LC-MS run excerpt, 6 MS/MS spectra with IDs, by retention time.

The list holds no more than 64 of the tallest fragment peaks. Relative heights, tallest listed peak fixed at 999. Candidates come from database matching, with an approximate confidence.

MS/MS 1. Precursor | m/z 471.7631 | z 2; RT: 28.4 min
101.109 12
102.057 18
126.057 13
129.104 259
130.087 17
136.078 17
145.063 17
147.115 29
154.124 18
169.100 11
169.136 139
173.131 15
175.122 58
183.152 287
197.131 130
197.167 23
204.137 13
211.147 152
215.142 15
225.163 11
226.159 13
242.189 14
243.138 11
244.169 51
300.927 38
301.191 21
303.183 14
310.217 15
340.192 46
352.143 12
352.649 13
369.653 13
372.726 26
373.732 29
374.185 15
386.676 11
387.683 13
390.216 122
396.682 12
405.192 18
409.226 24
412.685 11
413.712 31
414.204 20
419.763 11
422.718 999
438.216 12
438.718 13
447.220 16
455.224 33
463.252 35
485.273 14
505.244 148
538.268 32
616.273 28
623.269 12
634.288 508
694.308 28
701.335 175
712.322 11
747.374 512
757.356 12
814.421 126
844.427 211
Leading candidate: KLYEYAR
ID confidence: high, 90%
Runners-up: -
Modifications: none
Share of listed intensity explained: 11%
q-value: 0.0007
Taxon: Brochothrix thermosphacta
Order not shown by the fragments: Y5-A6
Explained peaks:
175.122 y1
409.226 y3
538.268 y4
701.335 y5
814.421 y6
242.189 b2
225.163 b2-17
101.109 a1
463.252 parent-17^2
102.057 imm(E)
136.078 imm(Y)

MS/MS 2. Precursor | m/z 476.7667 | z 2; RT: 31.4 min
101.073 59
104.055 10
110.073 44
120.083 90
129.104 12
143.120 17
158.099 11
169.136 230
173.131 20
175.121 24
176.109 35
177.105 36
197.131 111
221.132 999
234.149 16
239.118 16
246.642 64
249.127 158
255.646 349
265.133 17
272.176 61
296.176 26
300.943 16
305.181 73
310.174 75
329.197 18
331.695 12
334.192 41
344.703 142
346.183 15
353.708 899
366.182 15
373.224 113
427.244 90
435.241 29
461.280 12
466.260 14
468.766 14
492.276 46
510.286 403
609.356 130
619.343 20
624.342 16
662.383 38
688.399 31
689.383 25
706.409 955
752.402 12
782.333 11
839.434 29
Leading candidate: LSQYNISK
ID confidence: high, 90%
Runners-up: -
Modifications: none
Share of listed intensity explained: 3%
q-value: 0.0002
Taxon: Brochothrix thermosphacta
Order not shown by the fragments: N5-I6, S7-K8
Explained peaks:
234.149 y2
461.280 y4
624.342 y5
752.402 y6
839.434 y7
129.104 y1-18
173.131 a2
101.073 imm(Q)

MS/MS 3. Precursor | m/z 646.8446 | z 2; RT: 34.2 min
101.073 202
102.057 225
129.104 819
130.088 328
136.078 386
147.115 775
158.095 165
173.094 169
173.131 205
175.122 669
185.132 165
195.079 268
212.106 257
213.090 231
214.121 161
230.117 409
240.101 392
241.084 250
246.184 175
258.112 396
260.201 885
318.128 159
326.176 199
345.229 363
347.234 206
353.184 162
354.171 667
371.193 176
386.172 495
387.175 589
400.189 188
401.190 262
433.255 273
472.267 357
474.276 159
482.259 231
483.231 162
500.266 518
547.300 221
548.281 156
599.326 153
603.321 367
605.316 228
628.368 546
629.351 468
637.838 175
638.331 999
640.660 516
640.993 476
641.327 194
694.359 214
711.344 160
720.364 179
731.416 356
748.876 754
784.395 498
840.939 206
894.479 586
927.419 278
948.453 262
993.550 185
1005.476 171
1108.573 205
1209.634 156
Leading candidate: RLEAEGYEGIR
ID confidence: very high, 99%
Runners-up: -
Modifications: none
Share of listed intensity explained: 18%
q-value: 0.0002
Taxon: Brochothrix thermosphacta
Order not shown by the fragments: R1-E5, G6-Y7
Explained peaks:
175.122 y1
345.229 y3
474.276 y4
694.359 y6
599.326 b5
948.453 b8
1005.476 b9
158.095 y1-17
637.838 parent-18^2
638.331 parent-17^2
102.057 imm(E)
136.078 imm(Y)

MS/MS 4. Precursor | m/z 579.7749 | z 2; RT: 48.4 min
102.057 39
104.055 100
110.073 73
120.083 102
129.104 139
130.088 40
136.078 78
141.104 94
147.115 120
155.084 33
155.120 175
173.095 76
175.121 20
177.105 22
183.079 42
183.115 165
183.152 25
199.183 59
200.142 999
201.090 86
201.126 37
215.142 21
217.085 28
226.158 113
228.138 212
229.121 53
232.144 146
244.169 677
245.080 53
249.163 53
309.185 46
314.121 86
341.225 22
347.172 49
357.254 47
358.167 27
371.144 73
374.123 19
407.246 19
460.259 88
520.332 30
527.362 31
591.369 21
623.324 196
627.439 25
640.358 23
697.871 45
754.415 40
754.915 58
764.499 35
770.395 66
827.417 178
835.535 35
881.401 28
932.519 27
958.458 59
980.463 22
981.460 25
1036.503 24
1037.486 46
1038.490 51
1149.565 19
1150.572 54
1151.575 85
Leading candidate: EAMGFYLDGR
ID confidence: very high, 99%
Runners-up: -
Modifications: none
Share of listed intensity explained: 27%
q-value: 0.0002
Taxon: Brochothrix thermosphacta
Order not shown by the fragments: E1-A2
Explained peaks:
175.121 y1
232.144 y2
347.172 y3
460.259 y4
623.324 y5
770.395 y6
827.417 y7
958.458 y8
201.090 b2
183.079 b2-18
314.121 b3-18
371.144 b4-18
102.057 a1
173.095 a2
104.055 imm(M)
120.083 imm(F)
136.078 imm(Y)

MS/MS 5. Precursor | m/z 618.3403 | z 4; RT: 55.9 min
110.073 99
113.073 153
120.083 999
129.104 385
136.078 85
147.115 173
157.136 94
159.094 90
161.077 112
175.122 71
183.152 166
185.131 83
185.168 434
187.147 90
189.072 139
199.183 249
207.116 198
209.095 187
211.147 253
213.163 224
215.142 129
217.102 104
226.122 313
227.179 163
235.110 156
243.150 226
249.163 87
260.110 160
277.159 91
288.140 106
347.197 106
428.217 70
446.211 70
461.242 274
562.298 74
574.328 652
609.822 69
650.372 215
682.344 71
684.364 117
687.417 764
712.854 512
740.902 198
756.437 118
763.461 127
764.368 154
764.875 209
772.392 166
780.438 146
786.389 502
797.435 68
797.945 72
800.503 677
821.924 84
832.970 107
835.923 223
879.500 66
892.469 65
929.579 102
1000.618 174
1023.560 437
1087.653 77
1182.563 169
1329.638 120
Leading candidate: NKPTFTPHIDTGDFVIIINAEK
ID confidence: high, 90%
Runners-up: -
Modifications: none
Share of listed intensity explained: 56%
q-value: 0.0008
Taxon: Brochothrix thermosphacta
Order not shown by the fragments: N1-K2, P3-D13, A20-E21
Explained peaks:
147.115 y1
347.197 y3
461.242 y4
574.328 y5
687.417 y6
800.503 y7
243.150 b2
712.854 b13^2
786.389 b14^2
835.923 b15^2
892.469 b16^2
129.104 y1-18
226.122 b2-17
113.073 b2-18^2
185.168 int. VI-28
199.183 int. II-28
213.163 int. VI
227.179 int. II
428.217 int. INAE
110.073 imm(H)
120.083 imm(F)

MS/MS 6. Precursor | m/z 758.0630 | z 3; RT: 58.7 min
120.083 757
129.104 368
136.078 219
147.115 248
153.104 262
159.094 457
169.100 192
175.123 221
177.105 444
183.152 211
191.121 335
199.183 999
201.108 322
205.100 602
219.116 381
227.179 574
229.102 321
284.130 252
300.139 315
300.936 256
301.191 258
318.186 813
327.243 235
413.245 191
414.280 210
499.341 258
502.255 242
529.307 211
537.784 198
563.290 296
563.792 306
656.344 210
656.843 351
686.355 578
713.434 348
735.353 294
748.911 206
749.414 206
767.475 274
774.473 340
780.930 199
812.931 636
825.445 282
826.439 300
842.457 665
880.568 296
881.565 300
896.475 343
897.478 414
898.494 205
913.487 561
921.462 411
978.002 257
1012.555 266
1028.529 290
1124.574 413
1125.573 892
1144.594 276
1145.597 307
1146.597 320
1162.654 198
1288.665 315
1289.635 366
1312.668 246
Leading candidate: GFIIGC[+57.0215]PMAYAM[+15.9949]GIGFAPVRK
ID confidence: high, 90%
Runners-up: -
Modifications: carbamidomethylation on C6 and oxidation on M12
Share of listed intensity explained: 27%
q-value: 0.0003
Taxon: Brochothrix thermosphacta
Order not shown by the fragments: G1-F2, G5-C6, P7-Y10, A11-I14, G15-A17, P18-R20
Explained peaks:
147.115 y1
499.341 y4
774.473 y7
1162.654 y11
812.931 y15^2
921.462 y17^2
978.002 y18^2
205.100 b2
318.186 b3
129.104 y1-18
780.930 y15-64^2
177.105 a2
300.139 int. PMA
120.083 imm(F)
136.078 imm(Y)

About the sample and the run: The proteins had been digested by trypsin. Fragmentation by HCD; spectra measured on Q Exactive HF-X.